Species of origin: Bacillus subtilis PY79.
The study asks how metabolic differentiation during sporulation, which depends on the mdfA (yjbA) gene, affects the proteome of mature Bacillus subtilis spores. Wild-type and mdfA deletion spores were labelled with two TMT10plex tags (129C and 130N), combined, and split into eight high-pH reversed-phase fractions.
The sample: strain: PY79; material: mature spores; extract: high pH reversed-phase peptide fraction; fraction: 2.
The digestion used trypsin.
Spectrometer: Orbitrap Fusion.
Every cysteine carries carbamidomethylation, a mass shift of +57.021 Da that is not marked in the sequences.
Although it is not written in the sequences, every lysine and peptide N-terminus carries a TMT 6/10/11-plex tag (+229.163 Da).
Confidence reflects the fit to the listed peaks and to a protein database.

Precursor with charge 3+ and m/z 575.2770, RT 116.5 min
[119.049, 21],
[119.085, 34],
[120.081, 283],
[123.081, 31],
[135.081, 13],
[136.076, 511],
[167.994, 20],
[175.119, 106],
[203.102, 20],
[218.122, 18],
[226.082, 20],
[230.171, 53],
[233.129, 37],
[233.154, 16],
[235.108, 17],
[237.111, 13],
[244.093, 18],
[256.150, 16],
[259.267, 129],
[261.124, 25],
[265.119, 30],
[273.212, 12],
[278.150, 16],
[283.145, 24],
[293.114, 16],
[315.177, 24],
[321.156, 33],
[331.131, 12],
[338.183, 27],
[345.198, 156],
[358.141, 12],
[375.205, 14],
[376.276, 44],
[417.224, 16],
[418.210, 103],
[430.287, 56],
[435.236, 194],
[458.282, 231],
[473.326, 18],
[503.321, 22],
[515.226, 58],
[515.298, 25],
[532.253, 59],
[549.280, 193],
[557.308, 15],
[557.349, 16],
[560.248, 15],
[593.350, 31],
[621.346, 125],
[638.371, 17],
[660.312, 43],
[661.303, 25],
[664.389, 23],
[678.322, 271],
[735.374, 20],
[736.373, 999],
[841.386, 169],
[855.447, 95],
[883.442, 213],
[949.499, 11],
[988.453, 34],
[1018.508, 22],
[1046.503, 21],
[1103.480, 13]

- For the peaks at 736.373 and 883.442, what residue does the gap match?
  With a residue mass of 147.068, phenylalanine (F) matches the gap of 147.069.

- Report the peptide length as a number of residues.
  Residues: 11.

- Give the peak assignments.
  - 175.119: y1 +R
- 338.183: y2 +Y
- 435.236: y3 +P
- 218.122: y3²⁺
- 549.280: y4 +N
- 678.322: y5 +E
- 841.386: y6 +Y
- 988.453: y7 +F
- 1103.480: y8 +D
- 345.198: b1 +D
- 458.282: b2 +L
- 621.346: b3 +Y
- 736.373: b4 +D
- 883.442: b5 +F
- 1046.503: b6 +Y
- 321.156: y2-NH3
- 417.224: y3-H2O
- 418.210: y3-NH3
- 532.253: y4-NH3
- 660.312: y5-H2O
- 430.287: a2
- 593.350: a3
- 855.447: a5
- 1018.508: a6
- 226.082: int. EN-H2O
- 233.129: int. PY-CO
- 244.093: int. EN
- 261.124: int. PY
- 265.119: int. YE-CO
- 293.114: int. YE
- 120.081: imm F
- 136.076: imm Y
- 230.171: cleaved tag

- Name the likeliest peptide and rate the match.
  DLYDFYENPYR
Assignment confidence: almost certain
Not ruled out: none

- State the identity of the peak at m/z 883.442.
  m/z: 883.442 | Ion: b5 | Description: the first 5 residues (DLYDF), charge 1+

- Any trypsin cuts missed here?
  No, none.

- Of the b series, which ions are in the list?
  b1, b2, b3, b4, b5 and b6.

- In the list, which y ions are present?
  y1, y2, y3, y4, y5, y6, y7 and y8.